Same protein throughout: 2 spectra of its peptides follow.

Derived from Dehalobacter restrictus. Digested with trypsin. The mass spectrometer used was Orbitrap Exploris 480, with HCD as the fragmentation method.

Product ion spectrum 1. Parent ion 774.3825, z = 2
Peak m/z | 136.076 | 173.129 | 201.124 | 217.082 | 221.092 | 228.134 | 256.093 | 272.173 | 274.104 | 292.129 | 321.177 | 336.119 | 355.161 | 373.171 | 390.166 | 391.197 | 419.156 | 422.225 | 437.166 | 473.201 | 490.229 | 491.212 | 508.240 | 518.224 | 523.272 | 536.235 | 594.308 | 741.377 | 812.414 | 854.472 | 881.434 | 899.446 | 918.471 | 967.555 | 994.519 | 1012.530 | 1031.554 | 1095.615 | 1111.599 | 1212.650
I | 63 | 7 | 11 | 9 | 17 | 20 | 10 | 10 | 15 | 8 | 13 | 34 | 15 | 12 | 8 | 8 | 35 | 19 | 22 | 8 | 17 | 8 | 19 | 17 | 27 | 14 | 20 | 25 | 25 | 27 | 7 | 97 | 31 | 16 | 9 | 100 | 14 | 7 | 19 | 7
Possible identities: {"YGDTVISAFATTSSK": "secure, 99%"}
Fragment annotation: y3 = 321.177; y4 = 422.225; y5 = 523.272; y6 = 594.308; y7 = 741.377; y8 = 812.414; y9 = 899.446; y10 = 1012.530; y11 = 1111.599; y12 = 1212.650; b2 = 221.092; b3 = 336.119; b4 = 437.166; b5 = 536.235; y9-H2O = 881.434; y10-H2O = 994.519; b4-H2O = 419.156; b5-H2O = 518.224; a5 = 508.240; int TV-CO = 173.129; int TV = 201.124; int DT = 217.082; int GDT-H2O = 256.093; int GDT = 274.104; int GDTV = 373.171; int AFAT = 391.197; Imm-Y = 136.076

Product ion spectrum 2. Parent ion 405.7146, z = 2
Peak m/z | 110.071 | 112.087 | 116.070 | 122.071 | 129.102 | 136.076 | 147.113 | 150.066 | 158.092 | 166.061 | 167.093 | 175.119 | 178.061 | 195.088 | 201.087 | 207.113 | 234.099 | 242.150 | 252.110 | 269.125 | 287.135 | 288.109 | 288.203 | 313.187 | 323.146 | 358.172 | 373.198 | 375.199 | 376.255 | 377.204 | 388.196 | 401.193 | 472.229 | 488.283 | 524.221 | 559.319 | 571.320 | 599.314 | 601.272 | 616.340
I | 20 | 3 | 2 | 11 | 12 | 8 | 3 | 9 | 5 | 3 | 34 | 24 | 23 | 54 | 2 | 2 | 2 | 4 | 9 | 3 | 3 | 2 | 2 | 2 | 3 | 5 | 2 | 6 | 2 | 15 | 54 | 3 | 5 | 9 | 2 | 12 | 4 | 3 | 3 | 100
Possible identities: {"GHGALAER": "secure, 99%"}
Fragment annotation: y1 = 175.119; y3 = 375.199; y4 = 488.283; y5 = 559.319; y6 = 616.340; y7^2+ = 377.204; b2 = 195.088; b3 = 252.110; b4 = 323.146; y1-NH3 = 158.092; y2-NH3 = 287.135; y3-NH3 = 358.172; y6-NH3 = 599.314; b3-H2O = 234.099; a2 = 167.093; int AE = 201.087; int GAL = 242.150; int GALA = 313.187; Imm-H = 110.071; Imm-R-NH3 = 112.087

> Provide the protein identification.
Polyribonucleotide nucleotidyltransferase (pnp, A0A857DHG3).

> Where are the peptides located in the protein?
YGDTVISAFATTSSK (36-50), GHGALAER (407-414).

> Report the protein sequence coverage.
Coverage 3% (23/712 residues).